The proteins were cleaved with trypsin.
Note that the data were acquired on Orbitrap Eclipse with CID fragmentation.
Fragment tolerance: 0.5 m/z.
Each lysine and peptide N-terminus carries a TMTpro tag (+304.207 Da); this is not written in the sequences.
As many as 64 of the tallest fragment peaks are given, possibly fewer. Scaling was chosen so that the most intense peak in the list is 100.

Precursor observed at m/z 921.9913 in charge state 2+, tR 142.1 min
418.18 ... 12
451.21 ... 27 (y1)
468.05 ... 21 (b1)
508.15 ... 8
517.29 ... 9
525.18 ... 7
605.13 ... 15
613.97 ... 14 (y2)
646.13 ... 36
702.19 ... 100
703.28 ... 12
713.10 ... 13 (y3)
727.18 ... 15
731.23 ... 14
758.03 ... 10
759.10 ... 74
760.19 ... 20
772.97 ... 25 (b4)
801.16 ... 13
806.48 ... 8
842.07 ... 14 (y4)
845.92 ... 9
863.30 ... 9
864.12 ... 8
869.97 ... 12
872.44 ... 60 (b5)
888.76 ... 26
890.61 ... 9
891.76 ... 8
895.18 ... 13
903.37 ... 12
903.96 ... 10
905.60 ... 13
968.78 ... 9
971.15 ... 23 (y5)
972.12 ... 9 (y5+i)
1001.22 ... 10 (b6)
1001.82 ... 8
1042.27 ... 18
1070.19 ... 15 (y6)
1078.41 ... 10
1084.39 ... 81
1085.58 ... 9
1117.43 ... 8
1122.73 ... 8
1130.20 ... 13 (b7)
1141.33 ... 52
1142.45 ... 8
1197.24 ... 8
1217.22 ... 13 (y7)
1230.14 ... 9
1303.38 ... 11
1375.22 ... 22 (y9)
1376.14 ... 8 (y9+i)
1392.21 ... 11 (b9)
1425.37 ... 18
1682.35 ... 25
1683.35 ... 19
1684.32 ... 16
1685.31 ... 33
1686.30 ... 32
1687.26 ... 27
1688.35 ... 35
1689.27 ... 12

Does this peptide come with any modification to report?
Yes, the peptide is modified: dioxidation on M9.

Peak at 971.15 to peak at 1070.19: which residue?
A difference of 99.04 is observed; it matches valine (V), residue mass 99.07.

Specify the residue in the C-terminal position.
K (lysine).

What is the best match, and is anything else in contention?
YSAFVEEVM(diox)K
P(correct): 90%
Runners-up: none

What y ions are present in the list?
y1, y2, y3, y4, y5, y6, y7 and y9.

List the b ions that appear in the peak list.
b1, b4, b5, b6, b7 and b9.